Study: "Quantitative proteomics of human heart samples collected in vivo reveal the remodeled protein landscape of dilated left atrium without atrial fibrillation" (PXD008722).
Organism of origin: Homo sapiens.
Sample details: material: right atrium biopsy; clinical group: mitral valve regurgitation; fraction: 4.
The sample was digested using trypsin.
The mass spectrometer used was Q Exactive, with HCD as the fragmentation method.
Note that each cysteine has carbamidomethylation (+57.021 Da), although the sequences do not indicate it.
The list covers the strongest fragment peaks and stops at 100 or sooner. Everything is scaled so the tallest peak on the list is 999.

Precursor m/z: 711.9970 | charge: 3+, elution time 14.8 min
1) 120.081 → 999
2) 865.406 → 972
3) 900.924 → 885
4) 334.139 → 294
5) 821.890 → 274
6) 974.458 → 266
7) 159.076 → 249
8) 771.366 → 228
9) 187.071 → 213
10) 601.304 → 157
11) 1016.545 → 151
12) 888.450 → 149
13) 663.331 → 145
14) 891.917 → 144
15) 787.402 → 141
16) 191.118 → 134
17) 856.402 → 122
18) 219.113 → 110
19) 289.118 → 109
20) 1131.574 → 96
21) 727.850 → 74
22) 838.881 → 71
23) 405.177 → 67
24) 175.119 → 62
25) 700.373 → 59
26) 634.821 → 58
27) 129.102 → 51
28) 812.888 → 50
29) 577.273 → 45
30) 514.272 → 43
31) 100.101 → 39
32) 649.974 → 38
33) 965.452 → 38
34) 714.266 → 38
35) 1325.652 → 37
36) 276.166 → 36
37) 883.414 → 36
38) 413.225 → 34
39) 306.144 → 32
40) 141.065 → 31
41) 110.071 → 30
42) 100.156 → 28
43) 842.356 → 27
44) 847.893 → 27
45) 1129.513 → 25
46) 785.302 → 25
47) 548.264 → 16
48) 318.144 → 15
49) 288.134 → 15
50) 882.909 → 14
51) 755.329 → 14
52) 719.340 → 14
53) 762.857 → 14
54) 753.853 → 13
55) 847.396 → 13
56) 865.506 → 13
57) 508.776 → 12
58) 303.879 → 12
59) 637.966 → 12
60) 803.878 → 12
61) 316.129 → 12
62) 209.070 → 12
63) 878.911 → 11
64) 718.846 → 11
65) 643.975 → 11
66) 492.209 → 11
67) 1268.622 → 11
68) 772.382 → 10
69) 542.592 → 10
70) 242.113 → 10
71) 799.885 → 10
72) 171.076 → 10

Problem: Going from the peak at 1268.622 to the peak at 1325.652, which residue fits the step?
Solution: The residue mass of glycine (G) is 57.021, which matches the gap of 57.030.

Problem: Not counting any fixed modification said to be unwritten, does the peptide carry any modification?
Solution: No reportable modification.

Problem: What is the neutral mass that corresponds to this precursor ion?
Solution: 2132.969 Da; that is (m/z − 1.00728) times 3.

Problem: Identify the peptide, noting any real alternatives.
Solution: DAFASTSEGHDKTSVSTHTR
Confidence: almost certain, 99%
Lower-ranked matches: none

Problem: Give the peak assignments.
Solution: 175.12 = y1+; 276.17 = y2+; 413.23 = y3+; 514.27 = y4+; 601.30 = y5+; 700.37 = y6+; 787.40 = y7+; 888.45 = y8+; 1016.55 = y9+; 508.78 = y9++; 1131.57 = y10+; 1268.62 = y11+; 634.82 = y11++; 1325.65 = y12+; 663.33 = y12++; 727.85 = y13++; 771.37 = y14++; 821.89 = y15++; 865.41 = y16++; 900.92 = y17++; 974.46 = y18++; 649.97 = y18+++; 187.07 = b2+; 334.14 = b3+; 405.18 = b4+; 492.21 = b5+; 718.85 = y13-H2O++; 719.34 = y13-NH3++; 762.86 = y14-NH3++; 812.89 = y15-H2O++; 856.40 = y16-H2O++; 891.92 = y17-H2O++; 965.45 = y18-H2O++; 316.13 = b3-H2O+; 159.08 = a2+; 306.14 = a3+; 191.12 = internal AF-CO; 219.11 = internal AF; 110.07 = immonium H; 120.08 = immonium F